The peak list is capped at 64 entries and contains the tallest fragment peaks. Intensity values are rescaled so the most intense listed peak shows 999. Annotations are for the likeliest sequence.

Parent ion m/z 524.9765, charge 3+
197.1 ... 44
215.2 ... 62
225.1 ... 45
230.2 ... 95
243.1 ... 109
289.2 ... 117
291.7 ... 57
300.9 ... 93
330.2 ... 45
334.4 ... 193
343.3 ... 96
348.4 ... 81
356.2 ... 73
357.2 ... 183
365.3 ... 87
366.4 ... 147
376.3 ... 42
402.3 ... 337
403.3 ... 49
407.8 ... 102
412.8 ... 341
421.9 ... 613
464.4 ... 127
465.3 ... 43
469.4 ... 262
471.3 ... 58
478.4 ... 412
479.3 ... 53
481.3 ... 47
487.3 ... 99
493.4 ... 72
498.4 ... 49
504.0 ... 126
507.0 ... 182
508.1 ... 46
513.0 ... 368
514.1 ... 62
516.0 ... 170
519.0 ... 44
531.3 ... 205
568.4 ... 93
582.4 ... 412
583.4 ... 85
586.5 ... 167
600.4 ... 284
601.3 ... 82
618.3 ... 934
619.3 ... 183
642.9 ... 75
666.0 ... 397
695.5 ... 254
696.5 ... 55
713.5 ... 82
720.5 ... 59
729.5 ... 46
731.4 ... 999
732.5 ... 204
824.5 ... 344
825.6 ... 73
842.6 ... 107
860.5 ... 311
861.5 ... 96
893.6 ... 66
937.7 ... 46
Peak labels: 289.2 -> y2 +NR, 402.3 -> y3 +L, 531.3 -> y4 +E, 618.3 -> y5 +S, 731.4 -> y6 +I, 366.4 -> y6++, 860.5 -> y7 +E, 487.3 -> y8++ +I, 666.0 -> y9++ +K(+229.16), 243.1 -> b2 +EI, 600.4 -> b3 +K(+229.16), 713.5 -> b4 +I, 842.6 -> b5 +E, 421.9 -> b5++, 478.4 -> b6++ +I, 586.5 -> b8++ +SE, 642.9 -> b9++ +L, 225.1 -> b2-H2O, 582.4 -> b3-H2O, 695.5 -> b4-H2O, 824.5 -> b5-H2O, 412.8 -> b5-H2O++, 937.7 -> b6-H2O, 469.4 -> b6-H2O++, 513.0 -> b7-H2O++, 215.2 -> a2, 300.9 -> b3++ or y5-H2O++, 357.2 -> b4++ or y6-H2O++, 403.3 -> y3 13C, 601.3 -> b3 13C, 619.3 -> y5 13C, 732.5 -> y6 13C, 825.6 -> b5-H2O 13C, 861.5 -> y7 13C
Match: EIK(+229.16)IEISELNR (prob. 99%)
Calculated mass: 1571.9086 Da | Intensity explained: 78% | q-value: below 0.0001 | Source protein: Keratin, type II cytoskeletal 2 epidermal (KRT2, P35908) | Organism: Homo sapiens | Neutral mass: 1571.908 Da | Residues whose order the peaks leave open: E1-I2, N10-R11

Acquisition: The sample was obtained from Homo sapiens. Experimental condition: strain: SH-SY5Y; material: cell lysate; extract: streptavidin enrichment of probe-labelled proteins. Protease: trypsin. Precursors were fragmented using CID; instrument: Orbitrap Fusion Lumos. Fragments were measured at unit resolution, so match them within 0.5 m/z.